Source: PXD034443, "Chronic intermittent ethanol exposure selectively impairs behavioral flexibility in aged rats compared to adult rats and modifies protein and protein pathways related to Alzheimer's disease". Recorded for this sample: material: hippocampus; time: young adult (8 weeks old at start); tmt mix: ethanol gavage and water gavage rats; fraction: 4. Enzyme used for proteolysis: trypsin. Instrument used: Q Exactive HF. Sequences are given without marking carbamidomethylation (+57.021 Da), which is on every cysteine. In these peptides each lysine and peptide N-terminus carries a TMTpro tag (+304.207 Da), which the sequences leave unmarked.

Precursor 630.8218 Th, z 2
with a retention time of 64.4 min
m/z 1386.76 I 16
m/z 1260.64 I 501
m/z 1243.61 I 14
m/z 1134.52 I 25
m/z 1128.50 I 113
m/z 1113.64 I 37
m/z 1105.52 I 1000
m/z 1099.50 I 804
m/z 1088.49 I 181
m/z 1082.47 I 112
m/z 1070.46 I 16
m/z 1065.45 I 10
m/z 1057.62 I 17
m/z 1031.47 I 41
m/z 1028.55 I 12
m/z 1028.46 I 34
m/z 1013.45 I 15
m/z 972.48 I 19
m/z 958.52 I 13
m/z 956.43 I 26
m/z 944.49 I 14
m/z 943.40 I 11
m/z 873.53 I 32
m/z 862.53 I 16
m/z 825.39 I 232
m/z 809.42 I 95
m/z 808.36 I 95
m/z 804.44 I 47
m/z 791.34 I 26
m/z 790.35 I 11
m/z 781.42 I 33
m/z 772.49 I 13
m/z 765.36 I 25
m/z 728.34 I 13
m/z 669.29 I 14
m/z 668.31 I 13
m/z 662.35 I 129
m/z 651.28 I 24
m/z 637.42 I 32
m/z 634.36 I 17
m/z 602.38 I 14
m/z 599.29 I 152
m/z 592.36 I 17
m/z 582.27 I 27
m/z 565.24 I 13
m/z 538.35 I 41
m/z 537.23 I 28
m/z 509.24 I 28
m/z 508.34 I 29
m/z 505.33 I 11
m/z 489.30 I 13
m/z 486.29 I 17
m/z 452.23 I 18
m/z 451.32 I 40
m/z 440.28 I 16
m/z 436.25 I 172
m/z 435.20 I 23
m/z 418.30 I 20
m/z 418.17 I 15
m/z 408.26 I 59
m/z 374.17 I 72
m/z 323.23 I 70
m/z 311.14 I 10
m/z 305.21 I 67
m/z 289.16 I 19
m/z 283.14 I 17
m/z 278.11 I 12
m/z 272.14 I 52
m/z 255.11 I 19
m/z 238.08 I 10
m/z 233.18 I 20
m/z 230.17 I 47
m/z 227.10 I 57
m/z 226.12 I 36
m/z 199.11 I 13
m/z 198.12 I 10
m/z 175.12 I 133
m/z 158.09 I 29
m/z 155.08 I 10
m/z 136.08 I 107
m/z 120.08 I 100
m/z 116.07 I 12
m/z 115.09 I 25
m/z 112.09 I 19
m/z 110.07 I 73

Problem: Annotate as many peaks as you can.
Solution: y1 +R = 175.12; y2 +N = 289.16; y3 +Y = 452.23; y4 +F = 599.29; y5 +E = 728.34; y6 +P = 825.39; b1 +M = 436.25; b3 +PE = 662.35; b4 +F = 809.42; b5 +Y = 972.48; y1-NH3 = 158.09; y2-NH3 = 272.14; y3-NH3 = 435.20; y4-NH3 = 582.27; y6-NH3 = 808.36; a1 = 408.26; a3 = 634.36; a4 = 781.42; a5 = 944.49; parent = 1260.64; internal PEF = 374.17; internal PEFY = 537.23; internal PEFYN = 651.28; imm(R-NH3) = 112.09; imm(F) = 120.08; imm(Y) = 136.08; whole tag = 305.21

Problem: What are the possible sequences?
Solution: MPEFYNR [99%]

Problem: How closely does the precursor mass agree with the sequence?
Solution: Calculated m/z: 630.8219; error: -0.2 ppm.

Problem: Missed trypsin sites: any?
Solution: No.